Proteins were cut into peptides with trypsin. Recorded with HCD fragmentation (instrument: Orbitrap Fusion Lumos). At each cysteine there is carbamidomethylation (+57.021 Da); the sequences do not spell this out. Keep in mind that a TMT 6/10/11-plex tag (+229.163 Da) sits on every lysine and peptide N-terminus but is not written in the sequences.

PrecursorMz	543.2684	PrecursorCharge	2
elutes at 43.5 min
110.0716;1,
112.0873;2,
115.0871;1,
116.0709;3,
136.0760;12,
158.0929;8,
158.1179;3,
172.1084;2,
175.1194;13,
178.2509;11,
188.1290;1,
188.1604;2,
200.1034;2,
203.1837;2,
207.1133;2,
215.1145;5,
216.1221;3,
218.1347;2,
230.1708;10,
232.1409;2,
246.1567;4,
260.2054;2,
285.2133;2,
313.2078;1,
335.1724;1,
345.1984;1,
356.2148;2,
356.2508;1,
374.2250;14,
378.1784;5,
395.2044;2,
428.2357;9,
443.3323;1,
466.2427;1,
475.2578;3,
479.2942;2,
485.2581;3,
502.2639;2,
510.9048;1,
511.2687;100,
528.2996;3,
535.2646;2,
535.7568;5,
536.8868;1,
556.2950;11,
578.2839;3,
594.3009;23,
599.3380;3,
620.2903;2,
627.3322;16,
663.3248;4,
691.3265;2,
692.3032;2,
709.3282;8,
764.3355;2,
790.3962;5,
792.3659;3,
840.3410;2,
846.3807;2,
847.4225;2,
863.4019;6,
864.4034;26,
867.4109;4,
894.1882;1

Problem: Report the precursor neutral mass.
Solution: The m/z less the proton mass (1.00728), all multiplied by 2, is 1084.522 Da.

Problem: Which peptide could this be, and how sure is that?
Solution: M[Oxidation]DGAAYGR, probability 99%

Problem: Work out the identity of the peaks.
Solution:
ion	m/z
parent-CH4SO^2+	511.2687
y6	594.3009
b5-CH4SO	627.3322
y1	175.1194
imm(Y)	136.0760
b4-CH4SO	556.2950
tag ion	230.1708
b2-CH4SO	428.2357
y7	709.3282
y1-NH3	158.0929
y2-NH3	215.1145
y3-NH3	378.1784
b6-CH4SO	790.3962
b3-CH4SO	485.2581
imm(R-NH3)	112.0873
y3	395.2044
b7-CH4SO	847.4225
y2	232.1409
int(GAA)	200.1034
b5	691.3265
b4	620.2903
y7-NH3	692.3032
y4	466.2427

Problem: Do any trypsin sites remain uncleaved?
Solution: None.